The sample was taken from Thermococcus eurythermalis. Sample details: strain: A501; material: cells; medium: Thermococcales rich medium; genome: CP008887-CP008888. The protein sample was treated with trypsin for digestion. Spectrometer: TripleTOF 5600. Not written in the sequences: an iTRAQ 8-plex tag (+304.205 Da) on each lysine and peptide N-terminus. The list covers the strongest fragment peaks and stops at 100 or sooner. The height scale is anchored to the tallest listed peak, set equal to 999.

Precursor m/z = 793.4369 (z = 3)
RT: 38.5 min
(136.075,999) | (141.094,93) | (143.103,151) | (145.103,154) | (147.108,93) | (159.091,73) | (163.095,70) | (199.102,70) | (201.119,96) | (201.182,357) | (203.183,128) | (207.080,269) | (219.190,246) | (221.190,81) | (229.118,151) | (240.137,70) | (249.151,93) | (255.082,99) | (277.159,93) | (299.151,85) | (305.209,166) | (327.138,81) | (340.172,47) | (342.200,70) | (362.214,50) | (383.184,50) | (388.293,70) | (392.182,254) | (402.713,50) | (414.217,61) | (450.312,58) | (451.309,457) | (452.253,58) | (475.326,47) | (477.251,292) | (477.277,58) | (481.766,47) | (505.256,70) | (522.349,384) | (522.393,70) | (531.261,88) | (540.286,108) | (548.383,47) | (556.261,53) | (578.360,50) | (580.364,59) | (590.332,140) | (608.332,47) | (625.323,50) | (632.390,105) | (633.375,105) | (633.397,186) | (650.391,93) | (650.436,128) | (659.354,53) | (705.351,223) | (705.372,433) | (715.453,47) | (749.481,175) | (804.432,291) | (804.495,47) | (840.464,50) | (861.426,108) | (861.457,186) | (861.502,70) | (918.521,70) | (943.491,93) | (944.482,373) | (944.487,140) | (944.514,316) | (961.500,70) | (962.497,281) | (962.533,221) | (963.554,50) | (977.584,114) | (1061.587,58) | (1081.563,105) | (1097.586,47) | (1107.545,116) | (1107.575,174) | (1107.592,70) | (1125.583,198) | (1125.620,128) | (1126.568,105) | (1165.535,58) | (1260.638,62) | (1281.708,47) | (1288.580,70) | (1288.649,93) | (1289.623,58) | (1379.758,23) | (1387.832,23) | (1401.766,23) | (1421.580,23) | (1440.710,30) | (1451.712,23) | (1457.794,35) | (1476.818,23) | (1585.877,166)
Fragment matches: y(1)+ +K = 451.309, y(2)+ +A = 522.349, y(4)+ +VQ = 749.481, y(6)+ +DI = 977.584, b(2)+ +GD = 477.251, b(3)+ +L = 590.332, b(4)+ +D = 705.372, b(5)+ +V = 804.432, b(6)+ +G = 861.457, b(7)+ +T = 962.497, b(8)+ +Y = 1125.583, b(9)+ +Y = 1288.649, y(3)-NH3+ = 633.397, b(7)-H2O+ = 944.487, b(8)-H2O+ = 1107.575, a(9)+ = 1260.638, internal IDI = 342.200, internal YID = 392.182, imm Y = 136.075, tag ion = 305.209
Match: GDLDVGTYYIDIVQAK
Estimated probability: 0.99
Alternative assignments: -
Calculated monoisotopic mass: 2377.2991 Da | Matched intensity: 41% | Backbone bonds with an ion: 12 of 15 | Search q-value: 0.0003 | Taxon: Thermococcus eurythermalis | Observed mass: 2377.289 Da | Order not fixed by the main ion series: G1-D2, D11-I12, V13-Q14